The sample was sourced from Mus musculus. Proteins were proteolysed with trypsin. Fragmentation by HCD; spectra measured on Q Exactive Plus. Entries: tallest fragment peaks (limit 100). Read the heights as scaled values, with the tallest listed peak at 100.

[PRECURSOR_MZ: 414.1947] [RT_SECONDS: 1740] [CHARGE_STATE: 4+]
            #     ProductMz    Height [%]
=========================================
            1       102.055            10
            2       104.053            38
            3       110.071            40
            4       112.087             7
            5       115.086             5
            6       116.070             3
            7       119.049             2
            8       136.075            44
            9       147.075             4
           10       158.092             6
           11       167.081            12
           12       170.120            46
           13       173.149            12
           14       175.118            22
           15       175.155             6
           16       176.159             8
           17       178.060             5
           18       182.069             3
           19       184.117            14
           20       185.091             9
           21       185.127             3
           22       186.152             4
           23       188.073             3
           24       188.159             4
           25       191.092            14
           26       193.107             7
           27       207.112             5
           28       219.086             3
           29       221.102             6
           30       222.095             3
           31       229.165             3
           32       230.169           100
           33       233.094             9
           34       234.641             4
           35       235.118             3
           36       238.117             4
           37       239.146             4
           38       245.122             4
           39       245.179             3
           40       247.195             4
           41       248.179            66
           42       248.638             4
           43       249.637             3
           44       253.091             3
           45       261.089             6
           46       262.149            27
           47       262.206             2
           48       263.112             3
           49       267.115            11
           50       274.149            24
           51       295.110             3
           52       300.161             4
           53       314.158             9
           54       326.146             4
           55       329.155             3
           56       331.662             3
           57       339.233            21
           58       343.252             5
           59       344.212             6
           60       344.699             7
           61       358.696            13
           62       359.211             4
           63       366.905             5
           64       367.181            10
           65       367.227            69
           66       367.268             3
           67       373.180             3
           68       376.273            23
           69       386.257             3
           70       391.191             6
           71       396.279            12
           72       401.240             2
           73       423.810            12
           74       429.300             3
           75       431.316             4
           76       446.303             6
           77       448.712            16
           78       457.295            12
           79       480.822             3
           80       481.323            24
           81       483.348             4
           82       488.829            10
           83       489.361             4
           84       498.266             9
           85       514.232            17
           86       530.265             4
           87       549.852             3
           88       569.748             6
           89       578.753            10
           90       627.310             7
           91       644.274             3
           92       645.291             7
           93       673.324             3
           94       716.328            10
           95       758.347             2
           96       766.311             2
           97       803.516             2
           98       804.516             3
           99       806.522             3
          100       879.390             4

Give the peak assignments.
  175.118 y1 +R
  262.149 y2 +S
  391.191 y3 +E
  274.149 y4^2 +R
  331.662 y5^2 +D
  367.181 y6^2 +A
  245.122 y6^3
  448.712 y7^2 +Y
  514.232 y8^2 +M
  578.753 y9^2 +E
  644.274 y10^2 +M
  367.227 b1 +[TMT6plex]-H
  184.117 b1^2
  498.266 b2 +M
  249.637 b2^2
  627.310 b3 +E
  314.158 b3^2
  758.347 b4 +M
  158.092 y1-NH3
  373.180 y3-H2O
  530.265 y4-NH3
  645.291 y5-NH3
  716.328 y6-NH3
  879.390 y7-NH3
  569.748 y9-H2O^2
  339.233 a1
  233.094 internal-ME-CO
  261.089 internal-ME
  267.115 internal-MY-CO
  295.110 internal-MY
  102.055 imm E
  104.053 imm M
  110.071 imm H
  112.087 imm R-NH3
  136.075 imm Y
  230.169 cleaved tag

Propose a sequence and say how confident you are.
[TMT6plex]-HMEMYADRESR
ID confidence: very high, 99%

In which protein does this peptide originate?
Acetyl-CoA carboxylase 1 (Acaca, Q5SWU9), residues 2103 to 2113.